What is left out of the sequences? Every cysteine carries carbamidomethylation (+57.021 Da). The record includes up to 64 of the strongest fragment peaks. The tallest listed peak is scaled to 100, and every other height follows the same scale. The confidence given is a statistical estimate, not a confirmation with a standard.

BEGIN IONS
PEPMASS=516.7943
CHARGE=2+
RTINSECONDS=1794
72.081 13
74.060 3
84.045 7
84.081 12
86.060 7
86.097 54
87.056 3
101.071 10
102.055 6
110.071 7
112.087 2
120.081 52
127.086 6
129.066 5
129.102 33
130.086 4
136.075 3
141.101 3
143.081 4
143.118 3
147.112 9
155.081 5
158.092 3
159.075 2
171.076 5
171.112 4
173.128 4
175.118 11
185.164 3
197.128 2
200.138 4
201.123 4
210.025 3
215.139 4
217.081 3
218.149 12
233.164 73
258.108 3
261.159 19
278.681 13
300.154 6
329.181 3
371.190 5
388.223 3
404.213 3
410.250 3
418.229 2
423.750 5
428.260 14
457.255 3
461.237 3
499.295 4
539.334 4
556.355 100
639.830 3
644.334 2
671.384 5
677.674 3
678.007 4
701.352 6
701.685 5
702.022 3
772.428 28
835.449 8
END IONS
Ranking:
  FITDPGVRK (0.95)
Mods: none
Precursor error: -2.3 ppm
Intensity explained: 68%
Protein's organism: Homo sapiens
Fragment assignments: y1 (147.11); y5 (556.36); y5++ (278.68); y6 (671.38); y7 (772.43); b2 (261.16); y1-H2O (129.10); y1-NH3 (130.09); a2 (233.16); internal PG-CO (127.09); internal PG (155.08); internal IT-H2O (197.13); internal IT (215.14); internal TD (217.08); internal PGVR (410.25); immonium V (72.08); immonium T (74.06); immonium K-NH3 (84.08); immonium L/I (86.10); immonium R-NH3 (112.09); immonium F (120.08)

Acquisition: The material is from Homo sapiens. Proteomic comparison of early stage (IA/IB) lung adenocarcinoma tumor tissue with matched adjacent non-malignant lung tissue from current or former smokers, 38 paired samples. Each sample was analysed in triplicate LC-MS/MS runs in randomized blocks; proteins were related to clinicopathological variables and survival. Protease used: trypsin. Spectra were acquired by HCD fragmentation.